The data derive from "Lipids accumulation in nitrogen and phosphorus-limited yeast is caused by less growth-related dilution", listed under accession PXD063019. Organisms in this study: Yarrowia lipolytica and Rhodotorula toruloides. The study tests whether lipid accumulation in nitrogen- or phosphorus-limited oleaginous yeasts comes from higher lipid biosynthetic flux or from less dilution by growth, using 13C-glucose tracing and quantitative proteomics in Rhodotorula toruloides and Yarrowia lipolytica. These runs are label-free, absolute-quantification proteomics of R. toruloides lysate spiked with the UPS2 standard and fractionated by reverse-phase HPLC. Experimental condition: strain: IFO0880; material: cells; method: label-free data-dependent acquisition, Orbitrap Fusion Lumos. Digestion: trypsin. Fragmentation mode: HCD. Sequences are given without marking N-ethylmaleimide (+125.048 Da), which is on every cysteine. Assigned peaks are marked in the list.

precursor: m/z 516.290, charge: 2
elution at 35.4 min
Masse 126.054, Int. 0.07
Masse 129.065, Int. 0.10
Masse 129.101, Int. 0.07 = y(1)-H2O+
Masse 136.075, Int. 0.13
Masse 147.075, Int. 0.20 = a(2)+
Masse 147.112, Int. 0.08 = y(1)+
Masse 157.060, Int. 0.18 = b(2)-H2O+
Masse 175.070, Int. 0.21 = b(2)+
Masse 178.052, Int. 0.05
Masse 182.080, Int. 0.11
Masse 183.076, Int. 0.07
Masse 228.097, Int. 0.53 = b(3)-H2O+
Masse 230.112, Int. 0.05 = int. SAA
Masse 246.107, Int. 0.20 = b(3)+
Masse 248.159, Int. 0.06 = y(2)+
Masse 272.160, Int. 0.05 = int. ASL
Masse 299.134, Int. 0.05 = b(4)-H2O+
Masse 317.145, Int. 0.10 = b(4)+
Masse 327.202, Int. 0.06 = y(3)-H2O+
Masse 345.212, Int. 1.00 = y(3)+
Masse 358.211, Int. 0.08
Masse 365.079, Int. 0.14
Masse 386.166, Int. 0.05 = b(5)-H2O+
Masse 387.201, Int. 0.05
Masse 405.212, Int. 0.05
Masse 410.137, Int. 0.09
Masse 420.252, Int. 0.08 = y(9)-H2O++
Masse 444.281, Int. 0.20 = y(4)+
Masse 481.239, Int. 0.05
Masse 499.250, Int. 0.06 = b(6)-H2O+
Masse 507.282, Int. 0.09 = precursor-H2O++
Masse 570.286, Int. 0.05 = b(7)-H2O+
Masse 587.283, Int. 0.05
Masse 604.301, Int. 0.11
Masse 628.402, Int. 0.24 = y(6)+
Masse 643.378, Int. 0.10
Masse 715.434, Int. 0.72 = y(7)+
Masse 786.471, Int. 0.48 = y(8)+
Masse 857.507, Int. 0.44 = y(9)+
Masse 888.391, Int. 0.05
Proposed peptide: SSAASLAVPTK, 99%
Modifications: none
Theoretical neutral mass: 1030.5659 Da
Cleavages seen: 8 of 10
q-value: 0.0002
Order taken from the database: L6-A7